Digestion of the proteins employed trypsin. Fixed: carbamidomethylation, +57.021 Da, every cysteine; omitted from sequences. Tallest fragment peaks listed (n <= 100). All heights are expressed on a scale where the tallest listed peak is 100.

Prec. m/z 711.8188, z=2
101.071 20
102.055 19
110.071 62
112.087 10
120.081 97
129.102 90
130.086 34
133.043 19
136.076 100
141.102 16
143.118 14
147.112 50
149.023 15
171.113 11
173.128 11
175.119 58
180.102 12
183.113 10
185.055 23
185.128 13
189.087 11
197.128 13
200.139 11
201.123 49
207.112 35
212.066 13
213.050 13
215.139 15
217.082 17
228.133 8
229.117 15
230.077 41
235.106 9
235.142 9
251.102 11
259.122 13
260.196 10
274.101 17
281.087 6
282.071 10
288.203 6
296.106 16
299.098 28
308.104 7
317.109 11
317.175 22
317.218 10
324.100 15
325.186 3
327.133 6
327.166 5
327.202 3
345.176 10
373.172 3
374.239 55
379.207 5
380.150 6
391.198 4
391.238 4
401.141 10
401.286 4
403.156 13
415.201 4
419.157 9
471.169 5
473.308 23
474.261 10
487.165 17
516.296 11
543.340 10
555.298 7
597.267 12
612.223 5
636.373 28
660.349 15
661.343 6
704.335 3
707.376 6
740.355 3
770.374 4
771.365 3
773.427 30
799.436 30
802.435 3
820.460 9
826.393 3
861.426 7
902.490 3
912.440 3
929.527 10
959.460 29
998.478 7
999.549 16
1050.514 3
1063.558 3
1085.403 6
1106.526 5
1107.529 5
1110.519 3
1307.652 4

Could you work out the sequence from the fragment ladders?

The precursor at m/z 711.8188, charge 2+, has a neutral mass of 1421.623 Da.

From the C-terminus, the y series, with water plus one proton (19.018) as its origin:
y1 147.112: +128.094 = K
y2 260.196: +113.084 = L/I
y3 317.218: +57.022 = G
y4 374.239: +57.021 = G
y5 473.308: +99.069 = V
y6 636.373: +163.065 = Y
y7 799.436: +163.063 = Y
y8 959.460: +160.024 = C(+57.02)
y9 1106.526: +147.066 = F
Delta mass, final y ion to intact peptide (MH+): 316.10 = an unresolved gap

Starting from a proton (1.007), the b series reads from the N-terminus:
b2 230.077: +229.070 = a gap consistent with D + N
b3 317.109: +87.032 = S

Reading, N- to C-terminus: <gap 229.070>SFCYYVGGLK (unresolved stretches are given as masses). L is written for L/I.

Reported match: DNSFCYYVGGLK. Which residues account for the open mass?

229.070 = DN (calculated 229.070)
Total: 1421.629 Da calculated, 1421.623 Da from the precursor.

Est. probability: 99%
Assignments: immonium Y = 136.076; immonium F = 120.081; y1-18 = 129.102; y4 = 374.239; y1 = 147.112; b2 = 230.077; y1-17 = 130.086; y7 = 799.436; y8 = 959.460; y6 = 636.373; b3-18 = 299.098; y5 = 473.308; immonium C(cam) = 133.043; int CYY = 487.165; b2-17 = 213.050; b2-18 = 212.066; b3 = 317.109; y2 = 260.196; y3 = 317.218; int GGL = 228.133; int FCY = 471.169; y9 M+1 = 1107.529; y9 = 1106.526; int VGGL = 327.202